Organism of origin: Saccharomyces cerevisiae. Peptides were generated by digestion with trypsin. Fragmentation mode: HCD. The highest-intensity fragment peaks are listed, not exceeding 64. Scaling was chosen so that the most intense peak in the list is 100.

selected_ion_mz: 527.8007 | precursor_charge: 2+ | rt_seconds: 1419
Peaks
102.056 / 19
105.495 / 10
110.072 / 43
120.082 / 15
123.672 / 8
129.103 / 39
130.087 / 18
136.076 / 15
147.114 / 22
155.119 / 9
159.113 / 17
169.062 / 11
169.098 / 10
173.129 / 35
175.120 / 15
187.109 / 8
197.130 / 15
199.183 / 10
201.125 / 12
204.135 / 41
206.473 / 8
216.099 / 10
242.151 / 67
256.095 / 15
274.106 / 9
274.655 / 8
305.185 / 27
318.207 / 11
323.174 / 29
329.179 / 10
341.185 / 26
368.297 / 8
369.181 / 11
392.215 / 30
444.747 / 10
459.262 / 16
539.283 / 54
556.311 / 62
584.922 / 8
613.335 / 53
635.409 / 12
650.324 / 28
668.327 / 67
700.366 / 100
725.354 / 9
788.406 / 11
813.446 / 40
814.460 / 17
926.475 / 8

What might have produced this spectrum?
GAILSGPPGTGK
Posterior probability: 99%
Other candidates: none close

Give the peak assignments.
129.103 -> y1-H2O, 130.087 -> y1-NH3, 147.114 -> y1, 173.129 -> int(LS-CO), 187.109 -> y2-NH3, 201.125 -> int(LS), 204.135 -> y2, 216.099 -> int(GTG), 242.151 -> b3, 305.185 -> y3, 459.262 -> y5, 539.283 -> y6-NH3, 556.311 -> y6, 613.335 -> y7, 700.366 -> y8, 813.446 -> y9

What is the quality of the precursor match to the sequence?
Calculation gives m/z 527.7982, hence an error of +4.7 ppm.